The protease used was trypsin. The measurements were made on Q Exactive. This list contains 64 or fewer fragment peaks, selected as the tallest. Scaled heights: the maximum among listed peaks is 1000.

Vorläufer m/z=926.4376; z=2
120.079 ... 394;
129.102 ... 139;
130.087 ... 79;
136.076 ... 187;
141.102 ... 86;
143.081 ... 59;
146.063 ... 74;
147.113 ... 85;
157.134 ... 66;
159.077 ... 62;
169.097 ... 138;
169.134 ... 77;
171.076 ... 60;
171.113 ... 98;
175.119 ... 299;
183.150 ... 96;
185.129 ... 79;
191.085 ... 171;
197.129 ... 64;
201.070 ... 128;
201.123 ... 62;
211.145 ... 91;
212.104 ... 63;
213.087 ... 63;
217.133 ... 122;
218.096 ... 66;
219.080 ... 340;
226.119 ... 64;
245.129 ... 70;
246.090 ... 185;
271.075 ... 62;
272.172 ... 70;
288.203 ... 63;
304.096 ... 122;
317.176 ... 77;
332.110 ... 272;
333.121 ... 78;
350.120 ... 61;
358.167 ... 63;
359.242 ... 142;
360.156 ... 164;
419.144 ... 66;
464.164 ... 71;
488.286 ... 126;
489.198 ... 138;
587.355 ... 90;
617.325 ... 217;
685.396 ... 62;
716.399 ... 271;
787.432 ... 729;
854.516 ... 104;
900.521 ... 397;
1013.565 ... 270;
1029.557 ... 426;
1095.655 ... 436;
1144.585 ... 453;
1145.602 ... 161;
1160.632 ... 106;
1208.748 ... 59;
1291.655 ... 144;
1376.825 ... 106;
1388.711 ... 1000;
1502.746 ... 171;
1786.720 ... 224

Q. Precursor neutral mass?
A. The value is 1850.861 Da, the product of (m/z − 1.00728) and 2.

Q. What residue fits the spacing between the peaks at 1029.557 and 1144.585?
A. The residue matching the gap of 115.028 is aspartate (D), residue mass 115.027.

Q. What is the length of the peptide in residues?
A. Its length is 16 residues.

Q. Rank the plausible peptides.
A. MSMNPFDEIAVEEALR
Conf.: 0.99

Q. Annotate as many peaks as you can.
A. 1388.711 y12 | 787.432 y7 | 1144.585 y10 | 1029.557 y9 | 900.521 y8 | 120.079 immonium F | 219.080 b2 | 175.119 y1 | 332.110 b3-H2O | 716.399 y6 | 617.325 y5 | 246.090 internal-MN | 191.085 a2 | 1502.746 y13 | 360.156 internal-PFD | 1291.655 y11 | 359.242 y3 | 489.198 internal-PFDE | 201.070 b2-H2O | 488.286 y4 | 217.133 internal-PF-CO | 171.113 internal-AV | 185.129 internal-IA | 333.121 internal-SMN | 464.164 b4 | 245.129 internal-PF | 157.134 internal-IA-CO | 218.096 internal-MN-CO | 212.104 internal-NP | 288.203 y2 | 350.120 b3

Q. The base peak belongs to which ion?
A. You are looking at y12 at m/z 1388.711, which corresponds to the last 12 residues (PFDEIAVEEALR), charge 1+.